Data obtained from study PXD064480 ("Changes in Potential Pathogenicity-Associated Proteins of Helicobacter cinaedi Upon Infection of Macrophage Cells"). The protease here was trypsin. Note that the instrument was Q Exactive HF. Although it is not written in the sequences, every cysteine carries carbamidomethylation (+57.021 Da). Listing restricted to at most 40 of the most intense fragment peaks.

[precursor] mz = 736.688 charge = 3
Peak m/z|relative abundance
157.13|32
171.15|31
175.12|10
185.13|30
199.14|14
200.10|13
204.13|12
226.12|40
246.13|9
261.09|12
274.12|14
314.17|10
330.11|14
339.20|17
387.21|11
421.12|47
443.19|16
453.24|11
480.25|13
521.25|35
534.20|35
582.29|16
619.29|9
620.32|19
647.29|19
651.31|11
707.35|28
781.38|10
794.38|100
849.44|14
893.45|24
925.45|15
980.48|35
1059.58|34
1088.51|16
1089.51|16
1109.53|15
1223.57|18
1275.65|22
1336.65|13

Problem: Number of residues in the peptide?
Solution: It contains 19 residues.

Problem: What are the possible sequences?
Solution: MECLIPQLNESVSSVSCVR
Conf.: 0.99
Also possible: none

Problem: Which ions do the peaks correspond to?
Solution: y1 175.12, int. PQ 226.12, int. CL-CO 246.13, b2 261.09, int. CL 274.12, int. IPQ 339.20, int. CLI 387.21, b3 421.12, int. PQLN 453.24, y4 521.25, b4 534.20, int. PQLNE 582.29, a5 619.29, y5 620.32, b5 647.29, y6 707.35, y14++ 781.38, y7 794.38, y8 893.45, y9 980.48, y10 1109.53, y11 1223.57, y12 1336.65

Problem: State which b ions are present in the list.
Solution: b2, b3, b4 and b5.

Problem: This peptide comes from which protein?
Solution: Hemolysin secretion protein (HCBAA847_2012, A0AAI8MNZ3), residues 62 to 80.

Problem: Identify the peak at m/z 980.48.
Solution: m/z 980.48, ion y9, the last 9 residues (SVSSVSCVR), charge 1+.